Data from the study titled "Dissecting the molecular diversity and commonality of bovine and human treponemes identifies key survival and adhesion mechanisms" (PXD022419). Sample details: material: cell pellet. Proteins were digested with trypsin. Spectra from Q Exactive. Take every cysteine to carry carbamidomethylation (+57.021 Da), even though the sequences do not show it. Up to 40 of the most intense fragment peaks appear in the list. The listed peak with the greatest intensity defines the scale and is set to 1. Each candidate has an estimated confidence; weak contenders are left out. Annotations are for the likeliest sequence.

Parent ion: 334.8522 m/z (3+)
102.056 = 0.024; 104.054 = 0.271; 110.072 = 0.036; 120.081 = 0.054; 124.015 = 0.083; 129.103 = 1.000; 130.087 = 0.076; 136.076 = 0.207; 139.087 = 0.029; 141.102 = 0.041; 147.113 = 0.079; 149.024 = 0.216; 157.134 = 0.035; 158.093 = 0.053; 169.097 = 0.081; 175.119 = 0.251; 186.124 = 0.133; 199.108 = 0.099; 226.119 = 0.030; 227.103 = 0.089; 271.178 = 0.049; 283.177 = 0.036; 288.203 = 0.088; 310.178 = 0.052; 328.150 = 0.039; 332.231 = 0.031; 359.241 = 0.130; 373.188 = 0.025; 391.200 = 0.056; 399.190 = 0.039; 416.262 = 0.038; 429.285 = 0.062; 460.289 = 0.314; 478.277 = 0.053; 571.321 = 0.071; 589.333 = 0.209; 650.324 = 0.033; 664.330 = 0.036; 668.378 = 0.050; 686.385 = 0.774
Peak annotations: 175.12 = y1; 288.20 = y2; 359.24 = y3; 460.29 = y4; 589.33 = y5; 686.39 = y6; 158.09 = y1-NH3; 271.18 = y2-NH3; 571.32 = y5-H2O; 668.38 = y6-H2O; 186.12 = int GK; 199.11 = int PE-CO; 227.10 = int PE; 283.18 = int GKP; 328.15 = int PET; 399.19 = int PETA; 102.06 = imm E; 104.05 = imm M
Ranked matches:
1) MGKPETAIR (very high, 99%)
Mods: none
Precursor error: +2.0 ppm
Measured neutral mass: 1001.535 Da